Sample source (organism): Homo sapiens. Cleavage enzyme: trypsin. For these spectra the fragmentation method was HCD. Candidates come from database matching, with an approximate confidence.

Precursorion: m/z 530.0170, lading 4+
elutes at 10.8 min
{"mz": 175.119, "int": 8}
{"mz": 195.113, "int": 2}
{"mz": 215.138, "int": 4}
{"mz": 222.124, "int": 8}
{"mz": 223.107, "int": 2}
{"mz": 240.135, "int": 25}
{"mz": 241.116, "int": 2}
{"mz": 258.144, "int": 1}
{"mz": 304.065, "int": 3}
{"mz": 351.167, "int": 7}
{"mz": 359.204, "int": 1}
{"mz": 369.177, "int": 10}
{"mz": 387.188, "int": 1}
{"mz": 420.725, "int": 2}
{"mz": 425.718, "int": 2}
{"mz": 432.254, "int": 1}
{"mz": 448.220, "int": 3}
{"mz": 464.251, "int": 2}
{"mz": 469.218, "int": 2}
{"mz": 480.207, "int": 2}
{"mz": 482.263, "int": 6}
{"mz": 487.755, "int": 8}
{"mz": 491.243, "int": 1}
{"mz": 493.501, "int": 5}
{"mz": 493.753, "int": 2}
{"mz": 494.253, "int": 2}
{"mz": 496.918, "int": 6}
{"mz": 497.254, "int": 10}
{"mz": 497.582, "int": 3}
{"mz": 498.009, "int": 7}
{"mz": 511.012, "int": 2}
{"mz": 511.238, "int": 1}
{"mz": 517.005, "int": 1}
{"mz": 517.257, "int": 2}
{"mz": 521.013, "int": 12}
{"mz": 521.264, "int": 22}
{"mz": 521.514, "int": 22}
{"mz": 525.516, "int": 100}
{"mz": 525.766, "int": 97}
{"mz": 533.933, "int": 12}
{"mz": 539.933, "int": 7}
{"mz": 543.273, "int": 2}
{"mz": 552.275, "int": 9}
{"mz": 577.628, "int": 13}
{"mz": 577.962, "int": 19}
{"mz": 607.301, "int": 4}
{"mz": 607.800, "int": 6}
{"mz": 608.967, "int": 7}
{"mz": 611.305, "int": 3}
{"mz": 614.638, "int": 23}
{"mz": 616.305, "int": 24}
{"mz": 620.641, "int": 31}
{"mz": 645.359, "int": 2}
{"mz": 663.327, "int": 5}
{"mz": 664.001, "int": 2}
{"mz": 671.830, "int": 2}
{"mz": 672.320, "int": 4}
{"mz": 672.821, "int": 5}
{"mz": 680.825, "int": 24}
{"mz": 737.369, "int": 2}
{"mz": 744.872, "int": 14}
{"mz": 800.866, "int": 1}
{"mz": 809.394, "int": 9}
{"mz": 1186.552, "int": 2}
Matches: {"EKELEKEQEQEREKER": 0.99}
Modified residues: none
Calculated mass: 2116.0396 Da
Intensity explained: 72%
Cleavages seen: 11 of 15
Protein match: Protein PRRC2C (PRRC2C, Q9Y520)
Taxon: Homo sapiens
Measured neutral mass: 2116.039 Da
Annotated peaks: 175.119 (y1) | 432.254 (y3) | 359.204 (y5^2+) | 487.755 (y7^2+) | 552.275 (y8^2+) | 616.305 (y9^2+) | 680.825 (y10^2+) | 744.872 (y11^2+) | 496.918 (y11^3+) | 809.394 (y12^2+) | 539.933 (y12^3+) | 577.628 (y13^3+) | 620.641 (y14^3+) | 258.144 (b2) | 387.188 (b3) | 543.273 (y8-H2O^2+) | 607.301 (y9-H2O^2+) | 607.800 (y9-NH3^2+) | 671.830 (y10-H2O^2+) | 672.320 (y10-NH3^2+) | 240.135 (b2-H2O) | 241.116 (b2-NH3) | 369.177 (b3-H2O) | 482.263 (b4-H2O) | 611.305 (b5-H2O) | 525.516 (parent-H2O^4+) | 525.766 (parent-NH3^4+) | 497.254 (y11^3+ isotope) | 577.962 (y13^3+ isotope) | 672.821 (y10-NH3^2+ isotope)